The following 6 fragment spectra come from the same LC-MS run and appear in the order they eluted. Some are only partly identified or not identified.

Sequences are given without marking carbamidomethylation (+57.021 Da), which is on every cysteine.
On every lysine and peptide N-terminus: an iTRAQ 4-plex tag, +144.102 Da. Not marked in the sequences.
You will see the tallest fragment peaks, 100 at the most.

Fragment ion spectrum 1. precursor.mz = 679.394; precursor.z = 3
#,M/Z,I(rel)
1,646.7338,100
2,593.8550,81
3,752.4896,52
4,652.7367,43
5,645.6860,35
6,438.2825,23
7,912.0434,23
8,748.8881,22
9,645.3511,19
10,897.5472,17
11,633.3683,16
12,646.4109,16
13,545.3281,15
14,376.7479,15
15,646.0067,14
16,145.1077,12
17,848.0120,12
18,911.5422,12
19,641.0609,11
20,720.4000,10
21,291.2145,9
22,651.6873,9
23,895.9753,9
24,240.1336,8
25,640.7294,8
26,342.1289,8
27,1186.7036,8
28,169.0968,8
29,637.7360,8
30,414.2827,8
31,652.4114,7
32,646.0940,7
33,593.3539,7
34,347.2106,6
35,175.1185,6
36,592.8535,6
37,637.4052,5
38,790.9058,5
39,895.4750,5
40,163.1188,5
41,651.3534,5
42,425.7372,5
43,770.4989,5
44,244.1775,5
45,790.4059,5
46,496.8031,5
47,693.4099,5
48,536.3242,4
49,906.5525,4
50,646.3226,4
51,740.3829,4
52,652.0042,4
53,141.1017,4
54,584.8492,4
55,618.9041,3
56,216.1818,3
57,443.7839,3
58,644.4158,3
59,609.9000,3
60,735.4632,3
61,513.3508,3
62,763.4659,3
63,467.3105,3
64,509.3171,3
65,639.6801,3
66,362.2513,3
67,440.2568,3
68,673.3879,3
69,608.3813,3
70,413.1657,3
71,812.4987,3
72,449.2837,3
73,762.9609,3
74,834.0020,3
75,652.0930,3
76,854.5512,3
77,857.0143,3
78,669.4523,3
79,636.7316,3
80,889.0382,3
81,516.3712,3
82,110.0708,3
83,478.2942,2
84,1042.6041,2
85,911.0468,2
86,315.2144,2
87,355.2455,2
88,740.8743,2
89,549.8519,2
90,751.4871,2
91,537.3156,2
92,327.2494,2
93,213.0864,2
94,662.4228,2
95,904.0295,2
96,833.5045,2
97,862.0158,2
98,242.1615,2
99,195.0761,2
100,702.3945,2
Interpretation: VAVVRT(+79.97)PPKSPSSAK [secure, 99%]
Chemical formula: C79[13C]9H155N23[15N]3O26P
Peak identities:
* 646.7338 = p-H3PO4+++
* 593.8550 = y9++
* 752.4896 = b6-H3PO4
* 633.3683 = y5
* 545.3281 = y8++
* 376.7479 = b6-H3PO4++
* 145.1077 = tag ion
* 848.0120 = y14-H3PO4++
* 720.4000 = y6
* 291.2145 = y1
* 1186.7036 = y9
* 414.2827 = b3
* 425.7372 = b6++
* 244.1775 = b1
* 496.8031 = y7++
* 584.8492 = y9-H2O++
* 216.1818 = a1
* 609.9000 = b9-H3PO4++
* 513.3508 = b4
* 763.4659 = y12-H3PO4++ isotope
* 467.3105 = internal PPK
* 362.2513 = y2
* 673.3879 = p-H2O+++
* 812.4987 = y13-H3PO4++
* 449.2837 = y3
* 762.9609 = y12-H3PO4++
* 669.4523 = b5
* 315.2144 = b2
* 355.2455 = internal VVR

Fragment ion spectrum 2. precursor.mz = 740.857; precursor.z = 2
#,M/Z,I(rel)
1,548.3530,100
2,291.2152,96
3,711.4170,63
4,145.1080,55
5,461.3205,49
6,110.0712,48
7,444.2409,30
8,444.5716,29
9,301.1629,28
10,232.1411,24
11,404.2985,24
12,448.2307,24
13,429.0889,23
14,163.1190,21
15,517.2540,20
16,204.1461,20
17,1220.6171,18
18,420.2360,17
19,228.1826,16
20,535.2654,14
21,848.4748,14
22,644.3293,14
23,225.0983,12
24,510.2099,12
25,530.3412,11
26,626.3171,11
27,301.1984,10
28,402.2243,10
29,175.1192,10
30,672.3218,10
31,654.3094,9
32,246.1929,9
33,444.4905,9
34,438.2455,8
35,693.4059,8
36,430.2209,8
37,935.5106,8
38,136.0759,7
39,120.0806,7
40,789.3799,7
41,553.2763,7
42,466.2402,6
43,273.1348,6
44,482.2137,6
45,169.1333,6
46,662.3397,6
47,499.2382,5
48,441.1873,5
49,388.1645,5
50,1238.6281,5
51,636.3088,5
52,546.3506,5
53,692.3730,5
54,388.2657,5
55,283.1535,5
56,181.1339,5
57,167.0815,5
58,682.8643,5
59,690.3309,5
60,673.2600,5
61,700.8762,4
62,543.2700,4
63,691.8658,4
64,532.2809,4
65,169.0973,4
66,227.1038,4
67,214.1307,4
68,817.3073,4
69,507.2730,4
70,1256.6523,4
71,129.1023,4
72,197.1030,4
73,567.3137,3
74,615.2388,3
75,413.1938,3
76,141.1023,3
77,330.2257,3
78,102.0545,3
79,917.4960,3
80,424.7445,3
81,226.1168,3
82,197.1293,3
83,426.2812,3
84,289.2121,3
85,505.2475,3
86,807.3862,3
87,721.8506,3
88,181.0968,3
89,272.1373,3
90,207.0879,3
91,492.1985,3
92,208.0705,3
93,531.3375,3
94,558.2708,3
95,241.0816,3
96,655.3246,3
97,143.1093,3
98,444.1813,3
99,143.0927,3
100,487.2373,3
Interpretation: SS(+79.97)FSHYSGLK [favoured, 80%] or SSFS(+79.97)HYSGLK [outside chance, 15%]
The doubt is over which residue is modified.
Peak identities (best match):
* 548.3530 = y4
* 291.2152 = y1
* 711.4170 = y5
* 145.1080 = tag ion
* 461.3205 = y3
* 110.0712 = immonium H
* 301.1629 = b2-H3PO4
* 232.1411 = b1
* 404.2985 = y2
* 448.2307 = b3-H3PO4
* 204.1461 = a1
* 535.2654 = b4-H3PO4
* 848.4748 = y6
* 225.0983 = internal SH
* 530.3412 = y4-H2O
* 672.3218 = b5-H3PO4
* 693.4059 = y5-H2O
* 935.5106 = y7
* 136.0759 = immonium Y
* 120.0806 = immonium F
* 388.1645 = internal SHY
* 692.3730 = p-H3PO4++ isotope
* 691.8658 = p-H3PO4++
* 197.1030 = internal SH-CO
* 917.4960 = y7-H2O
* 424.7445 = y6++
* 207.0879 = internal SH-H2O
* 531.3375 = y4-H2O isotope

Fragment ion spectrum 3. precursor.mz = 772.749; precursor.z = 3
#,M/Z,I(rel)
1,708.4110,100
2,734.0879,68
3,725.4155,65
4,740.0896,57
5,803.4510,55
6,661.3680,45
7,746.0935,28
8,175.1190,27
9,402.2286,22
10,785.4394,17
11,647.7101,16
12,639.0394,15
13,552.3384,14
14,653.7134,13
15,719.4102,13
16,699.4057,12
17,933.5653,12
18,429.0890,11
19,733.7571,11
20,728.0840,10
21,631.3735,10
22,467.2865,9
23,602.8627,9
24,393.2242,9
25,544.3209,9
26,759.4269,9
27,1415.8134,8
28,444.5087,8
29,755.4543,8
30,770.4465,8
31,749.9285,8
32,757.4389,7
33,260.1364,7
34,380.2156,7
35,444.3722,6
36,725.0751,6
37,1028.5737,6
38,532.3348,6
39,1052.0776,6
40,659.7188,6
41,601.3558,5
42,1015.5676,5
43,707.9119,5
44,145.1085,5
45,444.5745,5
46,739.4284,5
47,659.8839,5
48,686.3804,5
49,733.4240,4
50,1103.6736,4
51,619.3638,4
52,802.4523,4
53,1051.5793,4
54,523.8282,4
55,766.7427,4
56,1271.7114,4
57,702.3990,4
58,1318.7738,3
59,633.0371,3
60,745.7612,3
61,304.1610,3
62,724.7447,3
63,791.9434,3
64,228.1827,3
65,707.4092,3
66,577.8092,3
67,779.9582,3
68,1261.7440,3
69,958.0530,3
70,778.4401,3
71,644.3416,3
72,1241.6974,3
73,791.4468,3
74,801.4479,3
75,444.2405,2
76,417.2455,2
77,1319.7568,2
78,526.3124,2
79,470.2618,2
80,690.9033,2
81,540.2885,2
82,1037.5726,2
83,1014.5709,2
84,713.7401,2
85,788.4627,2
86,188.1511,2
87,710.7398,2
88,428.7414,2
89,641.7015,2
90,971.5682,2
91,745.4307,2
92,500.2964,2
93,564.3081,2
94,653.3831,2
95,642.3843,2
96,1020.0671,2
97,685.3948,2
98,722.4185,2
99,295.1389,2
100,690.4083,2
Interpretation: DKSTT(+79.97)PGGTGIKPFLER [secure, 98%]
Chemical formula: C91[13C]9H167N25[15N]3O32P
Peak identities:
* 708.4110 = y12++
* 740.0896 = p-H3PO4+++
* 803.4510 = b5-H3PO4
* 661.3680 = y5
* 175.1190 = y1
* 402.2286 = b5-H3PO4++
* 552.3384 = y8++
* 699.4057 = y12-H2O++
* 933.5653 = y6
* 631.3735 = y10++
* 467.2865 = y6++
* 602.8627 = y9++
* 1415.8134 = y12
* 749.9285 = y13-H3PO4++
* 260.1364 = b1
* 532.3348 = b2
* 601.3558 = b3-H2O
* 145.1085 = tag ion
* 659.8839 = y11++
* 686.3804 = y16+++
* 1103.6736 = y8
* 619.3638 = b3
* 523.8282 = y7++
* 766.7427 = p-H2O+++
* 702.3990 = b4-H2O
* 304.1610 = y2
* 1261.7440 = y10
* 958.0530 = b15-H3PO4++
* 644.3416 = y5-NH3
* 417.2455 = y3

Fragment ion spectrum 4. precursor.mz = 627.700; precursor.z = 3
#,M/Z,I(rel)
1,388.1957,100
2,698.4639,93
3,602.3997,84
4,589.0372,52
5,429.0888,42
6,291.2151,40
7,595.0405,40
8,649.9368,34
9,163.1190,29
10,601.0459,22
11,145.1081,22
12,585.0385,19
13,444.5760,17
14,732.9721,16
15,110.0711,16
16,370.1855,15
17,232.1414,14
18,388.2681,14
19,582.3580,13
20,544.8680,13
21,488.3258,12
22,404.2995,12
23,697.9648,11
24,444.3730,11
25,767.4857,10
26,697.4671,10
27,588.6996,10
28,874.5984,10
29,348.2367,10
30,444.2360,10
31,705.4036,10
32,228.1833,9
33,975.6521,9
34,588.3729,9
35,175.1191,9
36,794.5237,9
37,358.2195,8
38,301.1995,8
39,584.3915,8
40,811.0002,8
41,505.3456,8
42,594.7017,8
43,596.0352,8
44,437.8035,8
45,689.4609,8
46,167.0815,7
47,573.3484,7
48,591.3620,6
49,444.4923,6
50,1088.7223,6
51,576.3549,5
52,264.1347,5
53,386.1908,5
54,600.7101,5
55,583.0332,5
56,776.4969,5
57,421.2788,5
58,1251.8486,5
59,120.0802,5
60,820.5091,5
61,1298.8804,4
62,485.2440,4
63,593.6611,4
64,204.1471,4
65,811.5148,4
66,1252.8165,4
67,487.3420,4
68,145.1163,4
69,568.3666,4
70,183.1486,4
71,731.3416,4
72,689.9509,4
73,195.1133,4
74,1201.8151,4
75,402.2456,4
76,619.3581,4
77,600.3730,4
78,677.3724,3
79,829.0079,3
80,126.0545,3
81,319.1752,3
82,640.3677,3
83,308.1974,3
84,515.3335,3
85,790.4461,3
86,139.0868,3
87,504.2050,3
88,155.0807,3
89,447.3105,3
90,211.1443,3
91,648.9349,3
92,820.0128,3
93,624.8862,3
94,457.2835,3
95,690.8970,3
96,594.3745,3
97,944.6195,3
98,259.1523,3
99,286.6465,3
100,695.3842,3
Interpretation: SSS(+79.97)PPILTKPTLK [secure, 98%]
Chemical formula: C74[13C]9H146N18[15N]3O25P
Peak identities:
* 388.1957 = b3-H3PO4
* 698.4639 = y10++
* 602.3997 = y4
* 291.2151 = y1
* 595.0405 = p-H3PO4+++
* 649.9368 = y9++
* 145.1081 = tag ion
* 732.9721 = y11-H3PO4++
* 232.1414 = b1
* 544.8680 = y7++
* 488.3258 = y6++
* 404.2995 = y2
* 697.4671 = internal PILTK
* 874.5984 = y5
* 975.6521 = y6
* 794.5237 = internal PPILTK
* 584.3915 = y4-H2O
* 505.3456 = y3
* 437.8035 = y5++
* 689.4609 = y10-H2O++
* 591.3620 = b9-H3PO4++
* 1088.7223 = y7
* 776.4969 = y12-H3PO4++
* 421.2788 = internal PPIL
* 485.2440 = b4-H3PO4
* 204.1471 = a1
* 487.3420 = y3-H2O
* 183.1486 = internal PI-CO
* 689.9509 = y10-NH3++
* 195.1133 = internal PP
* 1201.8151 = y8
* 319.1752 = b2
* 308.1974 = internal PPI
* 211.1443 = internal PI
* 695.3842 = b6-H3PO4

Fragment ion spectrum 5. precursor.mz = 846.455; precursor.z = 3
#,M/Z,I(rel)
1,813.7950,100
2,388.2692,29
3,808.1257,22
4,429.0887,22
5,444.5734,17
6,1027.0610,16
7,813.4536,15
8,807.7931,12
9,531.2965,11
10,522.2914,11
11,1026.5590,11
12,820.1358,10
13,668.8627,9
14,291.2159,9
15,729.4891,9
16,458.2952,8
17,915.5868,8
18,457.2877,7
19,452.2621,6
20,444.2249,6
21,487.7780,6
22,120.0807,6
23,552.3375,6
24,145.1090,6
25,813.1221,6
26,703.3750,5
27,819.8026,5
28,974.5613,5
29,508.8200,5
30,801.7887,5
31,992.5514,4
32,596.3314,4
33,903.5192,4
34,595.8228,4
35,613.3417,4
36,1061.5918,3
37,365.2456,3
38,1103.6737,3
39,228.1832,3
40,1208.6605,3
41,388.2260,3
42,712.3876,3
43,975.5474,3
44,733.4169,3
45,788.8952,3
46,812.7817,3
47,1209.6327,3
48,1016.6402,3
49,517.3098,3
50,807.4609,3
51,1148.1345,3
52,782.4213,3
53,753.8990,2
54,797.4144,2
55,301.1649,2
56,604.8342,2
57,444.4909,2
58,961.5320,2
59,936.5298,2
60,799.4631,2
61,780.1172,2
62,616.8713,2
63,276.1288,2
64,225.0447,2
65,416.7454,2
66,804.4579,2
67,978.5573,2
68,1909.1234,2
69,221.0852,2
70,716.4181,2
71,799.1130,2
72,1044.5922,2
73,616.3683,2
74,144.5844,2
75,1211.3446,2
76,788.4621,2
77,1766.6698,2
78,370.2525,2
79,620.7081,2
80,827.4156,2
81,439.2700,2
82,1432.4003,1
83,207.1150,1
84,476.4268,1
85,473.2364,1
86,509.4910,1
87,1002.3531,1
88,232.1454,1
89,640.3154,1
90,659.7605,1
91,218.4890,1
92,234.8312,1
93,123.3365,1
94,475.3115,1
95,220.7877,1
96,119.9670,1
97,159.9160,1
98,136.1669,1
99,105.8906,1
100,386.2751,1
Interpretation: SRPFTVAASFQSTSVKS(+79.97)PK [probable, 95%]
Chemical formula: C102[13C]9H182N28[15N]3O34P
Peak identities:
* 813.7950 = p-H3PO4+++
* 388.2692 = y2
* 1027.0610 = b17-H3PO4++ isotope
* 531.2965 = b9++
* 522.2914 = b9-H2O++
* 1026.5590 = b17-H3PO4++
* 668.8627 = b11++
* 291.2159 = y1
* 729.4891 = y4-H3PO4
* 458.2952 = y6-H3PO4++
* 915.5868 = y6-H3PO4
* 452.2621 = b7++
* 487.7780 = b8++
* 120.0807 = immonium F
* 552.3375 = y8-H3PO4++
* 145.1090 = tag ion
* 703.3750 = b12-H2O++
* 974.5613 = b8
* 508.8200 = y7-H3PO4++
* 596.3314 = b10-H2O++ isotope
* 903.5192 = b7
* 595.8228 = b10-H2O++
* 1061.5918 = b9
* 365.2456 = y4-H3PO4++
* 1103.6737 = y8-H3PO4
* 1208.6605 = b10
* 712.3876 = b12++
* 733.4169 = b5
* 1016.6402 = y7-H3PO4
* 782.4213 = y11++
* 753.8990 = b13-H2O++
* 797.4144 = b14-H2O++
* 604.8342 = b10++
* 616.8713 = y9-H3PO4++ isotope
* 416.7454 = b6++
* 804.4579 = y13-H3PO4++
* 616.3683 = y9-H3PO4++
* 370.2525 = y2-H2O
* 232.1454 = b1

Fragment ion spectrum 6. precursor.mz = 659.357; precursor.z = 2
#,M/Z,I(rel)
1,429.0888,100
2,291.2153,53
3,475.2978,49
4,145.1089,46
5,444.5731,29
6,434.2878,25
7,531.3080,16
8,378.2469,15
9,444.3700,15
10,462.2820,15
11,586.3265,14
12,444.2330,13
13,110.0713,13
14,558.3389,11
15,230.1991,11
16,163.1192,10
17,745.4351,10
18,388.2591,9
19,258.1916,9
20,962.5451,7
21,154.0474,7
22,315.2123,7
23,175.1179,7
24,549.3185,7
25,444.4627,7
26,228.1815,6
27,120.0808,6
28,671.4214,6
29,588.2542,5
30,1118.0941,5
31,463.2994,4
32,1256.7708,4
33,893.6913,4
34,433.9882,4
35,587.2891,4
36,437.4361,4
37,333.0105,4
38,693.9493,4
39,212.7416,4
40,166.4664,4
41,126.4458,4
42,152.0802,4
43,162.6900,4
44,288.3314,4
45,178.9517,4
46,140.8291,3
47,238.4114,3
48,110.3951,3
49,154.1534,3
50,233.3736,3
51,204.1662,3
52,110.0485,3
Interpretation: LGFSLT(+79.97)PSK [secure, 98%]
Chemical formula: C52[13C]6H97N12[15N]2O18P
Peak identities:
* 291.2153 = y1
* 475.2978 = y3
* 145.1089 = tag ion
* 434.2878 = a3
* 531.3080 = b4-H2O
* 378.2469 = y2
* 462.2820 = b3
* 558.3389 = y4-H3PO4
* 230.1991 = a1
* 745.4351 = b6-H3PO4
* 258.1916 = b1
* 962.5451 = y8-H3PO4
* 315.2123 = b2
* 549.3185 = b4
* 120.0808 = immonium F
* 671.4214 = y5-H3PO4

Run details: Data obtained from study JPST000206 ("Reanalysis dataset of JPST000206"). The sample was sourced from Homo sapiens. Quantitative phosphoproteomics comparing a metastatic clone of the colorectal cancer cell line HCT116 with its non-metastatic parent clone. Conditions of this sample: strain: HCT116; material: cells; extract: IMAC phosphopeptide enrichment; itraq mix: metastatic clone (116, 117) and non-metastatic parent clone (114, 115). Protease: trypsin. Which instrument? LTQ Orbitrap Velos.